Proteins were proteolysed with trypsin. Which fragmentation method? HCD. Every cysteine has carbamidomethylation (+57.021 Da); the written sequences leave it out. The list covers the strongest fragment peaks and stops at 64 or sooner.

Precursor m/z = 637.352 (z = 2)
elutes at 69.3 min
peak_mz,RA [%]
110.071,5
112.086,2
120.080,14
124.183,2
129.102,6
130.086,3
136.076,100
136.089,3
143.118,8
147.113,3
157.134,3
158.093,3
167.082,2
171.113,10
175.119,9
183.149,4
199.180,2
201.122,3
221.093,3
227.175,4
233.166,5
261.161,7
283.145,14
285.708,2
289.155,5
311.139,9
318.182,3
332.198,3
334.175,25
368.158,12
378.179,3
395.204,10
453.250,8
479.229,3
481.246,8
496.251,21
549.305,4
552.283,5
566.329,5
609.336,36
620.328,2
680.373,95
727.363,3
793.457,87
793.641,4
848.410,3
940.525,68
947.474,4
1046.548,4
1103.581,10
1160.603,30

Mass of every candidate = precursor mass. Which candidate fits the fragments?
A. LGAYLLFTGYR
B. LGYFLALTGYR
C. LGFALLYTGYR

LGYFLALTGYR, listed as B. The matched b and y ions number 6 for A, 12 for B and 7 for C.

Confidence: confident, 99%
Peak annotations:
175.119 → y1
395.204 → y3
496.251 → y4
609.336 → y5
680.373 → y6
793.457 → y7
940.525 → y8
1103.581 → y9
1160.603 → y10
171.113 → b2
334.175 → b3
481.246 → b4
158.093 → y1-17
378.179 → y3-17
479.229 → y4-17
143.118 → a2
453.250 → a4
221.093 → internal GY
233.166 → internal FL-28
261.161 → internal FL
283.145 → internal YF-28
311.139 → internal YF
332.198 → internal FLA
368.158 → internal GYF
112.086 → immonium R-17
120.080 → immonium F
136.076 → immonium Y